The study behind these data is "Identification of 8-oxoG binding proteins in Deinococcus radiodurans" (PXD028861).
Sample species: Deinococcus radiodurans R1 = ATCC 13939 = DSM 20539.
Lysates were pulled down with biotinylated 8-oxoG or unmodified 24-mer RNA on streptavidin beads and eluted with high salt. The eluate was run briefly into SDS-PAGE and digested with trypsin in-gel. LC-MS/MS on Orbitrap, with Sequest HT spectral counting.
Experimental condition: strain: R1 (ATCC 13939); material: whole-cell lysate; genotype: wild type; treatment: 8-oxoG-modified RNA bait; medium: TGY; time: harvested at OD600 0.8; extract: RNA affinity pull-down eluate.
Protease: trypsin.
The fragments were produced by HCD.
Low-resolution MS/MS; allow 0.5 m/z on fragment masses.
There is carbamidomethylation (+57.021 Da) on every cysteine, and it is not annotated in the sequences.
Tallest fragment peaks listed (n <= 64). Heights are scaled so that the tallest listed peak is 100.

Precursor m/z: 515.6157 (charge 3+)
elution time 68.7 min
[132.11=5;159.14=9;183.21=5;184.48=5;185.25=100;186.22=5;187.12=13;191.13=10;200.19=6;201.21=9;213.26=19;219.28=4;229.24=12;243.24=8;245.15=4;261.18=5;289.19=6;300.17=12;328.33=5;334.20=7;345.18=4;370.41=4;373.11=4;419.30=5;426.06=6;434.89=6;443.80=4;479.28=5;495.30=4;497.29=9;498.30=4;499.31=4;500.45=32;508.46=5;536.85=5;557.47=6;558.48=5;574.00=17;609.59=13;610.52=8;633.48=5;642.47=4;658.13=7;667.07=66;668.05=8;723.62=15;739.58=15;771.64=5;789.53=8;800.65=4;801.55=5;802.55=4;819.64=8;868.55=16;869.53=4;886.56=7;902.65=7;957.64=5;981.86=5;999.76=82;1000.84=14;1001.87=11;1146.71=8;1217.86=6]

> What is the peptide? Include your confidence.
VIDAFPIRKEDEL
Match confidence: very strong
Alternatives: none in contention

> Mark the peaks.
ion	m/z
y1	132.11
a2	185.25
b2	213.26
y2-H2O	243.24
y2	261.18
a3	300.17
b3	328.33
y8++	500.45
y9++	574.00
y10++	609.59
y5	633.48
y11++	667.07
y12++	723.62
y6	789.53
y7	902.65
y8	999.76
y8 isotope	1000.84
y9	1146.71
y10	1217.86